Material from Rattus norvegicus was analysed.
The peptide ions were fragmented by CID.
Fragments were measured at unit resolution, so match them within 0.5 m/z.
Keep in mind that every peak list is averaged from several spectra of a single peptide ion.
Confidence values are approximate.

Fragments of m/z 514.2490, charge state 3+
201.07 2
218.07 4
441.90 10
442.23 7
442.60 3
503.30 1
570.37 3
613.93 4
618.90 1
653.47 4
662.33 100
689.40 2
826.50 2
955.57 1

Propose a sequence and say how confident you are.
GC[Carbamidomethyl]PSLAEHWQSIR, near certain

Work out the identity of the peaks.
{"y4": 503.30, "y5": 689.40, "y6": 826.50, "y7": 955.57, "y9++": 570.37, "y10++": 613.93, "y11++": 662.33, "y11+++": 441.90, "b2": 218.07, "y11-H2O++": 653.47, "b2-NH3": 201.07}